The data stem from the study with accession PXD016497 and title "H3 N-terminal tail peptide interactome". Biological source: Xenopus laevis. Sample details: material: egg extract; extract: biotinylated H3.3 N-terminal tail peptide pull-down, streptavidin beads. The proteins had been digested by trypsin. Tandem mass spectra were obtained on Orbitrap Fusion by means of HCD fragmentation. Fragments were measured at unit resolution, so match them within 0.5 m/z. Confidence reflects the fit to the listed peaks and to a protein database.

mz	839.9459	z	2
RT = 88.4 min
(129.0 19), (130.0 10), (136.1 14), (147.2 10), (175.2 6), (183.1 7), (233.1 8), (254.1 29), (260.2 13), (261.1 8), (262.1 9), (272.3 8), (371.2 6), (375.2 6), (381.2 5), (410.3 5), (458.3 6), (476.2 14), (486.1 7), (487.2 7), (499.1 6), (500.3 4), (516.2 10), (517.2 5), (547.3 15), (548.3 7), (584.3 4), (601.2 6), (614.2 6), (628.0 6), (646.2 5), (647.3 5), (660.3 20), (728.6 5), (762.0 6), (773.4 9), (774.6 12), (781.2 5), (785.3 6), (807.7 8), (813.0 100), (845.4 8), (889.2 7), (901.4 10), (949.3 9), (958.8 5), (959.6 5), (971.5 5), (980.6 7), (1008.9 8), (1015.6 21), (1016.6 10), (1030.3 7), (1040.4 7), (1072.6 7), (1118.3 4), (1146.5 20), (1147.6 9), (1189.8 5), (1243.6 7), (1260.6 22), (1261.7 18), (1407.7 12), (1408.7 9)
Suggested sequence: GTIFNMNQLLASEIK
ID confidence: 0.99
Other candidates: -
Modified residues: none
Chemical formula: C74H123N19O23S
Mass error: +0.7 ppm
Intensity explained: 46%
Backbone bonds with an ion: 11 of 14
Measured neutral mass: 1677.877 Da
Order taken from the database: G1-I3, S12-E13
Identified fragments:
(129.0 19) (y1-H2O), (130.0 10) (?), (136.1 14) (?), (147.2 10) (y1), (175.2 6) (?), (183.1 7) (?), (233.1 8) (?), (254.1 29) (b3-H2O), (260.2 13) (y2), (261.1 8) (?), (262.1 9) (?), (272.3 8) (b3), (371.2 6) (y3-H2O), (375.2 6) (?), (381.2 5) (?), (410.3 5) (?), (458.3 6) (y4-H2O), (476.2 14) (y4), (486.1 7) (?), (487.2 7) (?), (499.1 6) (?), (500.3 4) (?), (516.2 10) (b5-NH3), (517.2 5) (?), (547.3 15) (y5), (548.3 7) (y5 isotope), (584.3 4) (?), (601.2 6) (?), (614.2 6) (?), (628.0 6) (?), (646.2 5) (b6-H2O), (647.3 5) (?), (660.3 20) (y6), (728.6 5) (?), (762.0 6) (?), (773.4 9) (y7), (774.6 12) (?), (781.2 5) (?), (785.3 6) (?), (807.7 8) (?), (813.0 100) (?), (845.4 8) (?), (889.2 7) (?), (901.4 10) (y8), (949.3 9) (?), (958.8 5) (?), (959.6 5) (?), (971.5 5) (?), (980.6 7) (?), (1008.9 8) (?), (1015.6 21) (y9), (1016.6 10) (y9 isotope), (1030.3 7) (?), (1040.4 7) (?), (1072.6 7) (?), (1118.3 4) (?), (1146.5 20) (y10), (1147.6 9) (y10 isotope), (1189.8 5) (?), (1243.6 7) (y11-NH3), (1260.6 22) (y11), (1261.7 18) (y11 isotope), (1407.7 12) (y12), (1408.7 9) (y12 isotope)